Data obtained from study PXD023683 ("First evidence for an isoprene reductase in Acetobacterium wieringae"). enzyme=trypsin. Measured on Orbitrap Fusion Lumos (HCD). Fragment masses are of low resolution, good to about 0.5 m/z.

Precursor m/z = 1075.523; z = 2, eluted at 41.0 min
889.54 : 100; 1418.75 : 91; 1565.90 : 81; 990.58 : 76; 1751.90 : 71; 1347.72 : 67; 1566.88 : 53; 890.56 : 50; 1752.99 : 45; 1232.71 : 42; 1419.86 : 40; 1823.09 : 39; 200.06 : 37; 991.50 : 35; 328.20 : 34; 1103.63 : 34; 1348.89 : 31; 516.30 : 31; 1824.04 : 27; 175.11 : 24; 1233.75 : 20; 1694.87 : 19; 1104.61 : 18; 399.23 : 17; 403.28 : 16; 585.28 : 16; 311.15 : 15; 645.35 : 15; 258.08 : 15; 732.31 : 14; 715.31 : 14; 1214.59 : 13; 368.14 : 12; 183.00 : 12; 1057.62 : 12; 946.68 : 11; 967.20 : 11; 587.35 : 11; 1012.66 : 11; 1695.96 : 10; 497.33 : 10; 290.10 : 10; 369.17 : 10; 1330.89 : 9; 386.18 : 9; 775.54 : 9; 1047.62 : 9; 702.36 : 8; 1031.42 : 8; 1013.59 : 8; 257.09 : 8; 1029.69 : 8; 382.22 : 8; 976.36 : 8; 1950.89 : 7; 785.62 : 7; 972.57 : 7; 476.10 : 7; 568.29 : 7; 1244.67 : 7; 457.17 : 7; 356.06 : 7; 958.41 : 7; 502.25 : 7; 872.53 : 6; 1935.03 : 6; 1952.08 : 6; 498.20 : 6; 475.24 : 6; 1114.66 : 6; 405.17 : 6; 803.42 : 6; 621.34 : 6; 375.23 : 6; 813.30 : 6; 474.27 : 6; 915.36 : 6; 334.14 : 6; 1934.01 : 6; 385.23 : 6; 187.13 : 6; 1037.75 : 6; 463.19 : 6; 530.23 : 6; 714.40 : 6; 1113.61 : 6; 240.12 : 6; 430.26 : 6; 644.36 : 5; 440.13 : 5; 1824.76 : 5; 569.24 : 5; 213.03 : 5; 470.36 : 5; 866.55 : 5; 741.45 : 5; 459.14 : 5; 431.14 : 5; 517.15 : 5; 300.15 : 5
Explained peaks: 175.11 -> y1 +R; 290.10 -> y2 +D; 403.28 -> y3 +I; 516.30 -> y4 +I; 645.35 -> y5 +E; 889.54 -> y7 +PF; 990.58 -> y8 +T; 1103.63 -> y9 +I; 1232.71 -> y10 +E; 1347.72 -> y11 +D; 1418.75 -> y12 +A; 1565.90 -> y13 +F; 1694.87 -> y14 +E; 1751.90 -> y15 +G; 1823.09 -> y16 +A; 1950.89 -> y17 +Q; 200.06 -> b2 +AQ; 328.20 -> b3 +Q; 399.23 -> b4 +A; 585.28 -> b6 +GE; 732.31 -> b7 +F; 803.42 -> b8 +A; 1047.62 -> b10 +DE; 385.23 -> y3-H2O; 386.18 -> y3-NH3; 872.53 -> y7-NH3; 972.57 -> y8-H2O; 1214.59 -> y10-H2O; 1934.01 -> y17-NH3; 967.20 -> y17-H2O^2+; 183.00 -> b2-NH3; 311.15 -> b3-NH3; 382.22 -> b4-NH3; 568.29 -> b6-NH3; 714.40 -> b7-H2O; 715.31 -> b7-NH3; 1244.67 -> b12-NH3; 300.15 -> a3; 775.54 -> y6-NH3 or a8; 517.15 -> y4 isotope; 890.56 -> y7 isotope; 991.50 -> y8 isotope; 1104.61 -> y9 isotope; 1233.75 -> y10 isotope; 1348.89 -> y11 isotope; 1419.86 -> y12 isotope; 1566.88 -> y13 isotope; 1695.96 -> y14 isotope; 1752.99 -> y15 isotope; 1824.04 -> y16 isotope; 1935.03 -> y17-NH3 isotope; 1952.08 -> y17 isotope
First choice: AQQAGEFADEITPFEIIDR, 0.99
Modifications: none
Chemical formula: C95H144N24O33
Intensity explained: 80%
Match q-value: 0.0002